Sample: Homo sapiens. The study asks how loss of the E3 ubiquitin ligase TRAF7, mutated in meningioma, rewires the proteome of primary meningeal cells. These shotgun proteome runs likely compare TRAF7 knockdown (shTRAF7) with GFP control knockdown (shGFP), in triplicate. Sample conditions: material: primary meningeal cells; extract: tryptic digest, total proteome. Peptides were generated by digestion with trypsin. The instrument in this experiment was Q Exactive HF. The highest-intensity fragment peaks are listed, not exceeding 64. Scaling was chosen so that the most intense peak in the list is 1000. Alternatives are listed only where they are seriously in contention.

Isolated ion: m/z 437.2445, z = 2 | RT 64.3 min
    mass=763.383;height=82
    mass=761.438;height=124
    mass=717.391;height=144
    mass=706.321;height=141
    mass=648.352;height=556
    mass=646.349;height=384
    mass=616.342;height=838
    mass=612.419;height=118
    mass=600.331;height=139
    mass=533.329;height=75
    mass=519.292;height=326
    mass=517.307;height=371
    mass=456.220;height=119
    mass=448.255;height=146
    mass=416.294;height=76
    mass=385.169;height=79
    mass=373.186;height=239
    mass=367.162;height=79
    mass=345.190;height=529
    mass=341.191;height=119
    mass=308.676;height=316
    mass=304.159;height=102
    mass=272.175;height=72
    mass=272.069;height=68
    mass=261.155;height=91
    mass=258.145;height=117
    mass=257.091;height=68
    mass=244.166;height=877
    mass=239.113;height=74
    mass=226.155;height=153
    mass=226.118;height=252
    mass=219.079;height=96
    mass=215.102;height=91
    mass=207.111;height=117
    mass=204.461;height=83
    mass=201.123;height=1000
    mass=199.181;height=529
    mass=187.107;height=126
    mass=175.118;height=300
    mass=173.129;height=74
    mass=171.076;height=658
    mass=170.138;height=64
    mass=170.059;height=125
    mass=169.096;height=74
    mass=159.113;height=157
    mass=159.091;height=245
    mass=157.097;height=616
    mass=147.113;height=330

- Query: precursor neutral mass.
  The expression (m/z − 1.00728) × 2 evaluates to 872.474 Da.

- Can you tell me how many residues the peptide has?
  9 residues in total.

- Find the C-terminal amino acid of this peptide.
  K, lysine.

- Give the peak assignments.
  244.166 = y2, 616.342 = y6, 157.097 = b2, 147.113 = y1, 519.292 = y5, 308.676 = y6^2, 226.118 = internal PAG, 373.186 = internal PAGF, 226.155 = y2-H2O, 448.255 = y4, 717.391 = y7, 258.145 = b3

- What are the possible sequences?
  GVTPAGFPK
Probability correct: 99%

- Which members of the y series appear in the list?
  y1, y2, y4, y5, y6 and y7.

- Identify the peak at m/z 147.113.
  m/z 147.113: y1, the last residue (K), charge 1+.